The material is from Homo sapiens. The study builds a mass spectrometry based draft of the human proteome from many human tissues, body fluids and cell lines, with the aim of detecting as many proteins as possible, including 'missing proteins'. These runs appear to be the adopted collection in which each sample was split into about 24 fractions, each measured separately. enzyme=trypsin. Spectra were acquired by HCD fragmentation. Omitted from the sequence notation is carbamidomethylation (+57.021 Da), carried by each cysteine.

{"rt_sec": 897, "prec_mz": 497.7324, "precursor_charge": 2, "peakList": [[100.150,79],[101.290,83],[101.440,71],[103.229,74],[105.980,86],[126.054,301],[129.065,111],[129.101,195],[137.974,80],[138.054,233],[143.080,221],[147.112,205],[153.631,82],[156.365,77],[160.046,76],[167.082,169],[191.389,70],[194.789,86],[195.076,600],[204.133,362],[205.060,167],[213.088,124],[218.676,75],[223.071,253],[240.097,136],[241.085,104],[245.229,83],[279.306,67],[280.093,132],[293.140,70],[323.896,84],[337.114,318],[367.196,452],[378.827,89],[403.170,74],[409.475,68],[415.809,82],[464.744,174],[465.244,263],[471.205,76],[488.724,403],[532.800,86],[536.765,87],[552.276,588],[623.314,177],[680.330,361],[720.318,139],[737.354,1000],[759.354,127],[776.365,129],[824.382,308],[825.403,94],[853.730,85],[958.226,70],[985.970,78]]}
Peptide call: (+42.01)-QSGGAGQYGK
Match confidence: 99%
Modified residues: acetylation on the N-terminus
Chemical formula: C41H63N13O16
Precursor error: -1.3 ppm
Intensity explained: 48%
Backbone bonds with an ion: 8 of 9
Source protein: Elongation factor G, mitochondrial (GFM1, Q96RP9)
Neutral mass: 993.450 Da
Residues whose order the peaks leave open: G6-Q7
Matched peaks: [(129.065, "internal-GA"), (129.101, "y1-H2O"), (143.080, "a1"), (147.112, "y1"), (204.133, "y2"), (240.097, "b2-H2O"), (241.085, "b2-NH3"), (367.196, "y3"), (488.724, "precursor-H2O 2+"), (552.276, "y5"), (623.314, "y6"), (680.330, "y7"), (720.318, "y8-NH3"), (737.354, "y8"), (824.382, "y9")]